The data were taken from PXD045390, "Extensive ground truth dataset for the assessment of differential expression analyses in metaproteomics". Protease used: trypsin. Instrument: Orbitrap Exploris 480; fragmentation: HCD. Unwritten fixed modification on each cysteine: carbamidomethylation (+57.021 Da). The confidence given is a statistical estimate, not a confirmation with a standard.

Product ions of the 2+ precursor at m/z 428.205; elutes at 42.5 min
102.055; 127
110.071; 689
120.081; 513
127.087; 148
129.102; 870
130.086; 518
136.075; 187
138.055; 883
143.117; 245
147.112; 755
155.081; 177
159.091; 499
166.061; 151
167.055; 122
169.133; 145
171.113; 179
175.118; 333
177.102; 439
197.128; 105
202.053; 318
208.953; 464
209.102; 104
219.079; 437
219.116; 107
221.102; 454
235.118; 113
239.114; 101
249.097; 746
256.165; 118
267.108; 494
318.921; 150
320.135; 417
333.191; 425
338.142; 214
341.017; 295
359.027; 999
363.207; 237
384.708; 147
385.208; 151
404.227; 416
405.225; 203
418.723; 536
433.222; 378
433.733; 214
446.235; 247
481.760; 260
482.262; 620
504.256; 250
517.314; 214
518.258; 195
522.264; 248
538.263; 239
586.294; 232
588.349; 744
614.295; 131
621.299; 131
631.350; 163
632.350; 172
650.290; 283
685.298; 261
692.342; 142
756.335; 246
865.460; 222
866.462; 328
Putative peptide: VAM[+15.9949]SEFR
Certainty: 90%
Modifications: oxidation on M3 | Molecular formula: C36H58N10O12S | Theoretical neutral mass: 854.3956 Da | Intensity explained: 13% | Bonds covered: 4 of 6 | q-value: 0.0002 | Order not fixed by the main ion series: S4-F6
Ion assignments:
102.055; 127 imm E
110.071; 689 ?
120.081; 513 imm F
127.087; 148 ?
129.102; 870 ?
130.086; 518 ?
136.075; 187 ?
138.055; 883 ?
143.117; 245 a2
147.112; 755 ?
155.081; 177 ?
159.091; 499 ?
166.061; 151 ?
167.055; 122 ?
169.133; 145 ?
171.113; 179 b2
175.118; 333 y1
177.102; 439 ?
197.128; 105 ?
202.053; 318 ?
208.953; 464 ?
209.102; 104 ?
219.079; 437 ?
219.116; 107 ?
221.102; 454 ?
235.118; 113 ?
239.114; 101 ?
249.097; 746 ?
256.165; 118 ?
267.108; 494 ?
318.921; 150 ?
320.135; 417 ?
333.191; 425 ?
338.142; 214 ?
341.017; 295 ?
359.027; 999 ?
363.207; 237 ?
384.708; 147 ?
385.208; 151 ?
404.227; 416 ?
405.225; 203 ?
418.723; 536 ?
433.222; 378 y3-H2O
433.733; 214 ?
446.235; 247 ?
481.760; 260 ?
482.262; 620 ?
504.256; 250 ?
517.314; 214 ?
518.258; 195 ?
522.264; 248 ?
538.263; 239 y4
586.294; 232 ?
588.349; 744 ?
614.295; 131 ?
621.299; 131 y5-CH4SO
631.350; 163 ?
632.350; 172 ?
650.290; 283 ?
685.298; 261 y5
692.342; 142 ?
756.335; 246 y6
865.460; 222 ?
866.462; 328 ?
Likely interfering peptide: EHALAWK, 2+, precursor 427.73. Ions: y1 147.112, b2 267.108, y2 333.191, y3 404.227, y4 517.314, b5 522.264, y5 588.349